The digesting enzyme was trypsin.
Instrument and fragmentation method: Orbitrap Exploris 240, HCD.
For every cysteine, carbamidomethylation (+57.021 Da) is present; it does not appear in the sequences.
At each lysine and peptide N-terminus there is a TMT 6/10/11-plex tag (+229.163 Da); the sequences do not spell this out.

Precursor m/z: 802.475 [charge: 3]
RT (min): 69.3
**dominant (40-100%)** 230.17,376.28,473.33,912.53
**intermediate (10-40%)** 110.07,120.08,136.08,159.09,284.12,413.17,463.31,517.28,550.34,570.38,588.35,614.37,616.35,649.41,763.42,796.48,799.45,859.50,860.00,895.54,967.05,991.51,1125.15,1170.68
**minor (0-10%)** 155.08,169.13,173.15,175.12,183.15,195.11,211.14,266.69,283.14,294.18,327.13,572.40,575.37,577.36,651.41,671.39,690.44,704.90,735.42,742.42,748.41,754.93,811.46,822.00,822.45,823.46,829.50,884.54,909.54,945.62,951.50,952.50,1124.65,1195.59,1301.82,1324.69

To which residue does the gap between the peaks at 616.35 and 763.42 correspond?
Subtraction gives 147.07, which matches the residue mass of phenylalanine (F) (147.07).

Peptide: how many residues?
A total of 16 residues.

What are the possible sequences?
GTEVFPMLGSVLKDPK (confident)

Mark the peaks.
473.33 → y2
230.17 → whole tag
376.28 → y1
120.08 → imm F
763.42 → b5
796.48 → parent-H2O+++
967.05 → b14++
616.35 → b4
517.28 → b3
895.54 → y12++
570.38 → y6-H2O++
991.51 → b7
588.35 → y3
822.00 → y11++
735.42 → a5
909.54 → b13++
1301.82 → y8
945.62 → y4
651.41 → y8++

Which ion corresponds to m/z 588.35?
m/z 588.35 is labelled y3, which refers to the last 3 residues (DPK), charge 1+.

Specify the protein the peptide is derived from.
Cytochrome P450 2A4 (Cyp2a4, P15392), residues 388 to 403; the same sequence is also encoded elsewhere (other genes: 1).

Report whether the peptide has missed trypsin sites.
The chain stayed uncut after K13, which makes 1.